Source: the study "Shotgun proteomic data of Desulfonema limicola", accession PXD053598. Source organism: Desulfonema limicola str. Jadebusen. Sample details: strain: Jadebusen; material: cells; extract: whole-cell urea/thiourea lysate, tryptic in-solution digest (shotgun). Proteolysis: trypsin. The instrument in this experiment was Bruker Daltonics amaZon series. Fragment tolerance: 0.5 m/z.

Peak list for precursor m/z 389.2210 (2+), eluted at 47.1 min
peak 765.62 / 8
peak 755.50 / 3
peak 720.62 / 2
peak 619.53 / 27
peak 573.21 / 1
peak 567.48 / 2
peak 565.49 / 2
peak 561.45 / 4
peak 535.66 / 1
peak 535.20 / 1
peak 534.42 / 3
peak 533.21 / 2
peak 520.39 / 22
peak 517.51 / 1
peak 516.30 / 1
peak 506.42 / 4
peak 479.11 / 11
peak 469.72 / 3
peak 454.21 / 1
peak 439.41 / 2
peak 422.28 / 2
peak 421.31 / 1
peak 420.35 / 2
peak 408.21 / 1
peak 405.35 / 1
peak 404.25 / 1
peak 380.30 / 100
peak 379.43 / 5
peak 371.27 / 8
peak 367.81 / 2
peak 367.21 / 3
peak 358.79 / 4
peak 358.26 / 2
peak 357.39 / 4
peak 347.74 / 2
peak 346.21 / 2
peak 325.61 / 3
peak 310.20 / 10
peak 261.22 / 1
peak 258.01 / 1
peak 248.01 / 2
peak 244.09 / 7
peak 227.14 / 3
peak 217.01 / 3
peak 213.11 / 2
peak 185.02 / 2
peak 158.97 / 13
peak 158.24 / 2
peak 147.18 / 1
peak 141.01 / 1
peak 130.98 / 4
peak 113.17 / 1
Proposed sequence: GTVYLPK (99%)
Modifications: none
Elemental formula: C37H60N8O10
Calculated monoisotopic mass: 776.4432 Da
Bonds covered: 5 of 6
Protein: Uncharacterized protein (dnl_27010, A0A975GGM2)
Taxon: Desulfonema limicola
Measured neutral mass: 776.427 Da
Order not fixed by the main ion series: P6-K7
Labelled peaks: {"380.30": "prec-H2O 2+", "619.53": "y5", "520.39": "y4", "310.20": "y5 2+", "357.39": "y3", "506.42": "a5", "534.42": "b5", "720.62": "y6"}